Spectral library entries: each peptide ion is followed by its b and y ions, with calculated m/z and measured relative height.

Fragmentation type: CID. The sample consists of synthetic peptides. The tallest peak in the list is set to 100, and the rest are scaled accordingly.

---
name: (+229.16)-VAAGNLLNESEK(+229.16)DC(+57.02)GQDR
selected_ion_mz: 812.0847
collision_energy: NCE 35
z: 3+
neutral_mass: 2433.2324
mz_array: [329.239, 400.276, 471.313, 475.226, 528.334, 554.274, 618.796, 635.257, 642.377, 662.312, 726.833, 750.284, 755.461, 783.854, 842.985, 868.545, 900.499, 953.960, 980.514, 982.588, 1009.025, 1017.989, 1053.508, 1073.054, 1107.541, 1111.631, 1130.568, 1198.663, 1323.616, 1327.706, 1452.659, 1566.702]
intensity_array: [5, 6, 5, 1, 2, 9, 3, 47, 8, 16, 2, 4, 8, 3, 10, 5, 100, 1, 4, 11, 3, 14, 35, 5, 2, 7, 66, 1, 1, 5, 1, 1]
assignment: ["b1", "b2", "b3", "y4", "b4", "y7++", "y8++", "y5", "b5", "y9++", "y10++", "y6", "b6", "y11++", "b12++", "b7", "b13++", "y14++", "b14++", "b8", "b15++", "y16++", "y17++", "b16++", "y7", "b9", "b17++", "b10", "y9", "b11", "y10", "y11"]

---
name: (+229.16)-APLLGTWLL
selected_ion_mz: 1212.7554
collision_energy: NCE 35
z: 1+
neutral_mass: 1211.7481
mz_array: [511.344, 624.428, 681.450, 702.419, 782.497, 912.555, 968.577, 1081.661]
intensity_array: [9, 16, 14, 2, 35, 24, 72, 100]
assignment: ["b3", "b4", "b5", "y6", "b6", "y8", "b7", "b8"]

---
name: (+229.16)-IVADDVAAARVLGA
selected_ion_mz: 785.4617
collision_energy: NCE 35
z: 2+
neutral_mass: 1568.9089
mz_array: [343.254, 359.229, 414.259, 442.323, 471.772, 513.360, 515.330, 529.285, 564.804, 586.367, 606.351, 614.338, 628.387, 655.885, 657.404, 712.427, 728.441, 740.938, 743.414, 827.510, 842.482, 913.519, 942.537, 984.556, 1055.593, 1057.564, 1128.601, 1211.695, 1227.669]
intensity_array: [19, 2, 2, 12, 2, 8, 4, 4, 2, 8, 19, 4, 38, 12, 6, 26, 18, 100, 49, 44, 11, 9, 41, 8, 5, 9, 15, 1, 34]
assignment: ["b1", "y4", "y9++", "b2", "y10++", "b3", "y5", "y11++", "y12++", "y6", "b10++", "y13++", "b4", "b11++", "y7", "b12++", "y8", "b13++", "b5", "y9", "b6", "b7", "y10", "b8", "b9", "y11", "y12", "b10", "y13"]

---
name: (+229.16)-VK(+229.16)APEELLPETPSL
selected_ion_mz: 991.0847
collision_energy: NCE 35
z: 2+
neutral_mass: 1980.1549
mz_array: [316.187, 329.239, 417.234, 613.381, 643.330, 669.924, 686.497, 718.450, 756.414, 757.534, 782.971, 826.969, 869.498, 925.537, 983.629, 1112.672, 1224.636, 1225.756, 1338.840, 1564.935, 1665.983]
intensity_array: [9, 3, 6, 33, 39, 100, 4, 5, 6, 12, 33, 2, 1, 8, 1, 5, 1, 11, 66, 1, 2]
assignment: ["y3", "b1", "y4", "b7++", "y6", "b8++", "b2", "b9++", "y7", "b3", "b10++", "y13++", "y8", "b13++", "b5", "b6", "y11", "b7", "b8", "b10", "b11"]

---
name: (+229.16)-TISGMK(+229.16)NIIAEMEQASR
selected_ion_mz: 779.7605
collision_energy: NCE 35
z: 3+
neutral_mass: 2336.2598
mz_array: [262.151, 331.218, 333.188, 444.302, 461.247, 517.750, 531.334, 538.831, 574.292, 588.355, 590.289, 595.852, 631.314, 652.394, 708.936, 719.396, 721.330, 744.455, 808.976, 809.943, 850.372, 874.496, 875.463, 903.974, 921.409, 939.017, 947.490, 1003.047, 1004.032, 1034.494, 1038.565, 1076.654, 1082.081, 1147.578, 1261.620]
intensity_array: [4, 14, 2, 14, 25, 4, 7, 23, 4, 7, 9, 75, 4, 100, 53, 9, 30, 49, 75, 16, 14, 21, 14, 14, 46, 61, 40, 18, 37, 40, 14, 4, 35, 12, 12]
assignment: ["y2", "b1", "y3", "b2", "y4", "y9++", "b3", "b6++", "y10++", "b4", "y5", "b7++", "y11++", "b8++", "b9++", "b5", "y6", "b10++", "b11++", "y12++", "y7", "b12++", "y13++", "y14++", "y8", "b13++", "y15++", "b14++", "y16++", "y9", "b15++", "b6", "b16++", "y10", "y11"]

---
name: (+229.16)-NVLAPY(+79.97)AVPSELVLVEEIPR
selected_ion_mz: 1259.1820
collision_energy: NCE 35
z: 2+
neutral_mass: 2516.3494
mz_array: [385.256, 443.282, 514.298, 556.366, 627.403, 643.341, 742.409, 855.493, 945.984, 954.562, 967.485, 1038.522, 1067.646, 1137.591, 1196.688, 1234.643, 1283.721, 1380.773, 1450.718, 1479.842, 1550.879, 1563.802, 1662.870, 1775.955, 1793.908, 1875.023, 1890.961, 1961.998]
intensity_array: [2, 25, 4, 56, 100, 10, 7, 13, 2, 6, 2, 5, 8, 29, 4, 1, 1, 62, 1, 7, 4, 2, 5, 4, 16, 5, 99, 30]
assignment: ["y3", "b2", "y4", "b3", "b4", "y5", "y6", "y7", "y16++", "y8", "b6", "b7", "y9", "b8", "y10", "b9", "y11", "y12", "b11", "y13", "y14", "b12", "b13", "b14", "y15", "b15", "y16", "y17"]

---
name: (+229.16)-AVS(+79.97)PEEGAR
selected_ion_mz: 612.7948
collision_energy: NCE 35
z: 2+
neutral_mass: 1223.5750
mz_array: [175.119, 301.207, 303.178, 400.276, 413.161, 432.220, 561.263, 567.274, 658.315, 793.369, 825.314, 922.412, 924.382, 979.434, 1050.471]
intensity_array: [1, 7, 17, 8, 1, 22, 2, 4, 100, 9, 7, 9, 3, 1, 3]
assignment: ["y1", "b1", "y3", "b2", "y7++", "y4", "y5", "b3", "y6", "b5", "y7", "b6", "y8", "b7", "b8"]

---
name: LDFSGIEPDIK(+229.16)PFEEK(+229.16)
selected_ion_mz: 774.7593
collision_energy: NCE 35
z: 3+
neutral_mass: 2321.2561
mz_array: [229.118, 376.276, 439.745, 463.219, 505.318, 520.240, 618.374, 633.324, 634.361, 674.916, 722.898, 732.429, 762.367, 780.956, 781.429, 845.477, 859.420, 878.482, 902.019, 909.480, 930.530, 974.447, 1047.580, 1087.531, 1105.093, 1444.788]
intensity_array: [1, 16, 9, 4, 8, 10, 36, 28, 14, 33, 36, 10, 35, 89, 100, 80, 3, 67, 20, 5, 47, 35, 8, 7, 2, 2]
assignment: ["b2", "y1", "y5++", "b4", "y2", "b5", "y6++", "b6", "y3", "y7++", "b11++", "y8++", "b7", "y9++", "y4", "y10++", "b8", "y5", "y11++", "b14++", "y12++", "b9", "y14++", "b10", "y15++", "b11"]

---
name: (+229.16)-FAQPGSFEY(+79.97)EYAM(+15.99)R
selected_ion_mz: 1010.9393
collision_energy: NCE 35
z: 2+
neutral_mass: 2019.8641
mz_array: [322.154, 377.239, 393.191, 448.276, 529.188, 556.255, 576.334, 602.723, 673.387, 674.749, 685.297, 723.276, 730.409, 787.305, 817.441, 822.824, 928.327, 964.509, 1057.370, 1093.552, 1204.438, 1291.470, 1336.581, 1348.492, 1445.544, 1465.624, 1628.687, 1644.640, 1699.724, 1846.760]
intensity_array: [1, 21, 1, 28, 1, 5, 100, 2, 1, 1, 2, 4, 7, 1, 8, 1, 10, 7, 3, 14, 5, 5, 4, 9, 68, 11, 5, 10, 6, 5]
assignment: ["y2", "b1", "y3", "b2", "y7++", "y4", "b3", "y8++", "b4", "y10++", "y5", "y11++", "b5", "y12++", "b6", "y13++", "y6", "b7", "y7", "b8", "y8", "y9", "b9", "y10", "y11", "b10", "b11", "y13", "b12", "b13"]

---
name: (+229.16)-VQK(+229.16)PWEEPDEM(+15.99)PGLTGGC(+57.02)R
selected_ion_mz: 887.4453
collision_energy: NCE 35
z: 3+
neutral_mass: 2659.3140
mz_array: [407.781, 613.869, 678.390, 784.430, 817.398, 848.951, 922.469, 1093.476, 1305.556, 1355.772]
intensity_array: [8, 33, 100, 67, 25, 33, 25, 25, 17, 8]
assignment: ["b3++", "b6++", "b7++", "b9++", "y8", "b10++", "b11++", "y10", "y12", "b7"]

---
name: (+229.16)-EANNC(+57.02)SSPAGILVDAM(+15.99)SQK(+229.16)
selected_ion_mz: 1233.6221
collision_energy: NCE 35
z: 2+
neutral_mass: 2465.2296
mz_array: [376.276, 544.293, 591.366, 658.336, 809.439, 905.398, 924.466, 992.430, 1023.534, 1136.618, 1160.520, 1217.542, 1306.724, 1330.626, 1443.710, 1474.814, 1542.778, 1561.846, 1657.805, 1728.842]
intensity_array: [15, 8, 8, 8, 62, 23, 23, 54, 15, 38, 31, 8, 15, 54, 31, 46, 46, 8, 100, 15]
assignment: ["y1", "b3", "y3", "b4", "y5", "b6", "y6", "b7", "y7", "y8", "b9", "b10", "y10", "b11", "b12", "y12", "b13", "y13", "b14", "b15"]

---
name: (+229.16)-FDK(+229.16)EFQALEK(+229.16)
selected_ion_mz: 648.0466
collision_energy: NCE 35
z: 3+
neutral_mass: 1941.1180
mz_array: [376.276, 377.239, 425.265, 489.787, 492.266, 505.318, 563.321, 618.402, 627.350, 662.869, 689.440, 719.411, 725.937, 783.932, 817.498, 849.523, 964.567, 978.566, 1093.609, 1125.635]
intensity_array: [27, 7, 8, 35, 49, 35, 45, 32, 100, 39, 38, 27, 59, 42, 14, 1, 15, 3, 4, 4]
assignment: ["y1", "b1", "b3++", "b4++", "b2", "y2", "b5++", "y3", "b6++", "b7++", "y4", "b8++", "y8++", "b9++", "y5", "b3", "y6", "b4", "y7", "b5"]

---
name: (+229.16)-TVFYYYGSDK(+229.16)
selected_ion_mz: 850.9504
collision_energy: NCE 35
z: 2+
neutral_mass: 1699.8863
mz_array: [331.218, 376.276, 430.286, 481.245, 491.303, 562.777, 577.355, 578.335, 635.356, 636.311, 685.845, 740.418, 798.419, 903.481, 961.483, 1066.545, 1123.566, 1124.546, 1210.598, 1271.615, 1325.625, 1370.683]
intensity_array: [19, 100, 20, 2, 8, 4, 38, 15, 31, 13, 8, 33, 72, 30, 41, 20, 6, 39, 5, 34, 61, 17]
assignment: ["b1", "y1", "b2", "y6++", "y2", "y7++", "b3", "y3", "y4", "y8++", "y9++", "b4", "y5", "b5", "y6", "b6", "b7", "y7", "b8", "y8", "b9", "y9"]

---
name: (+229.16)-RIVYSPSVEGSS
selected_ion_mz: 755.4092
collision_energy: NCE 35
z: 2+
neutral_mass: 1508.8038
mz_array: [379.146, 386.271, 473.290, 478.214, 499.355, 516.806, 565.246, 566.340, 598.424, 630.861, 659.372, 662.299, 702.888, 761.487, 848.519, 912.395, 1032.604, 1131.672, 1260.715, 1317.736]
intensity_array: [2, 4, 1, 2, 3, 20, 1, 23, 13, 100, 61, 16, 59, 8, 21, 3, 13, 18, 8, 4]
assignment: ["y4", "b1", "b6++", "y5", "b2", "b7++", "y6", "b8++", "b3", "b9++", "b10++", "y7", "b11++", "b4", "b5", "y9", "b7", "b8", "b9", "b10"]